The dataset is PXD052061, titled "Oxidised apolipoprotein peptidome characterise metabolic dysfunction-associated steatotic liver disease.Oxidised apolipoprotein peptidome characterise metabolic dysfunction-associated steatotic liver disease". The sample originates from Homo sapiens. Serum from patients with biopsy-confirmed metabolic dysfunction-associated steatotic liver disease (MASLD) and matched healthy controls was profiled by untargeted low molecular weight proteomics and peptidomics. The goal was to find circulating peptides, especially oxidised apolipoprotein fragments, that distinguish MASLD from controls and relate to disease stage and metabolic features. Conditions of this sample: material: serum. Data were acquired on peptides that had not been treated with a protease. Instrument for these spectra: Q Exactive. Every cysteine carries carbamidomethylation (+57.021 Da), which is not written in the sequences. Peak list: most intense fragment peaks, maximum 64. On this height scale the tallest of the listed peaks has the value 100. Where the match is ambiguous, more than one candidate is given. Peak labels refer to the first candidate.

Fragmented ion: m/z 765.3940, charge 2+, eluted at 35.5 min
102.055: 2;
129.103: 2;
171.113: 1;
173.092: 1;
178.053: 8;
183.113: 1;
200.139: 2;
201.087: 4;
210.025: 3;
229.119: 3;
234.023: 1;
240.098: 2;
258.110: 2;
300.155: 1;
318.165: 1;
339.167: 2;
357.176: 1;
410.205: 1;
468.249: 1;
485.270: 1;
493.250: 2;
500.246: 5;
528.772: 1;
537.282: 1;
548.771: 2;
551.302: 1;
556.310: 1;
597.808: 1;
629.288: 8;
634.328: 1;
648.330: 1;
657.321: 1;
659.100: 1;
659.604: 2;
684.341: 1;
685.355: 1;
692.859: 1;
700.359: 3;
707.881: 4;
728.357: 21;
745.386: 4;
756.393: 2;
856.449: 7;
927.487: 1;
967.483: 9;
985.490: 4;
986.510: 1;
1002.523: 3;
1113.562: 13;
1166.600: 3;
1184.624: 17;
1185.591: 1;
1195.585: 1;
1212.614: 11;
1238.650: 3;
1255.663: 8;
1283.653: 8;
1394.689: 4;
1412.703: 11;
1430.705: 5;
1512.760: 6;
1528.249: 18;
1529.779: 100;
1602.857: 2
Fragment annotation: 102.055 -> immonium E, 229.119 -> y2-H2O+, 300.155 -> y3-H2O+, 318.165 -> y3+, 339.167 -> int. EQV-H2O, 357.176 -> int. EQV, 485.270 -> int. VKEQ, 493.250 -> b8++, 500.246 -> b4+, 548.771 -> b9-NH3++, 597.808 -> b10-H2O++, 629.288 -> b5+, 700.359 -> a6+, 707.881 -> y12++, 728.357 -> b6+, 756.393 -> p-H2O++, 856.449 -> b7+, 967.483 -> b8-H2O+, 985.490 -> b8+, 1113.562 -> b9+, 1184.624 -> a10+, 1195.585 -> b10-NH3+, 1212.614 -> b10+, 1255.663 -> a11+, 1283.653 -> b11+, 1394.689 -> b12-H2O+, 1412.703 -> b12+, 1529.779 -> p+
Peptide candidates:
  DRLDEVKEQVAEV - confident, 99%
Chemical formula: C64H108N18O25
Mass error: +0.1 ppm
Explained intensity: 73%
Cleavages seen: 10 of 12
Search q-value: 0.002
Protein: Apolipoprotein E (APOE, P02649)
Location: 245-257